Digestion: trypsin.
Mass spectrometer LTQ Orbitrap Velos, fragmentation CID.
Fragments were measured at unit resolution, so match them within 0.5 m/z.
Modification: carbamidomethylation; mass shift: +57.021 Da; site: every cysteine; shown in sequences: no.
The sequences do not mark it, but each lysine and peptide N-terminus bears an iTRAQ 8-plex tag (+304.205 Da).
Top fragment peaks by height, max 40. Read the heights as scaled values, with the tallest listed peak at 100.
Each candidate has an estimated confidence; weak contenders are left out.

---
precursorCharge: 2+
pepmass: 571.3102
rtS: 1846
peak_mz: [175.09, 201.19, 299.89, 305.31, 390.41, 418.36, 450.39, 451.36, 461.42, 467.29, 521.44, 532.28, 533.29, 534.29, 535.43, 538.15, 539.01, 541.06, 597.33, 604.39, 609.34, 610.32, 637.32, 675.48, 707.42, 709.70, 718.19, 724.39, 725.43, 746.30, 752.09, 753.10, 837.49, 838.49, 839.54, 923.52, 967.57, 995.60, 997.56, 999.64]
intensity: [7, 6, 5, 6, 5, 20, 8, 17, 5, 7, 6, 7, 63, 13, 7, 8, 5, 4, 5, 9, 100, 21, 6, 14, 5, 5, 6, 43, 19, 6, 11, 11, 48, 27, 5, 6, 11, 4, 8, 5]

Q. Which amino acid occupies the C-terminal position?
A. The residue is arginine (R).

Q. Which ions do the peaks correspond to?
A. 175.09 y(1), 467.29 y(3), 538.15 y(4), 609.34 y(5), 305.31 y(5)(2+), 724.39 y(6), 418.36 b(1), 533.29 b(2), 604.39 b(3), 675.48 b(4), 967.57 b(6), 707.42 y(6)-NH3, 390.41 a(1), 534.29 b(2) iso1, 610.32 y(5) iso1, 725.43 y(6) iso1

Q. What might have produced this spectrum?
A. IDAAYER [99%]

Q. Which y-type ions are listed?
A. y1, y3, y4, y5 and y6.

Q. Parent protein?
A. Matrix metalloproteinase-24 (Mmp24, Q99PW6, Rattus norvegicus), residues 402 to 408.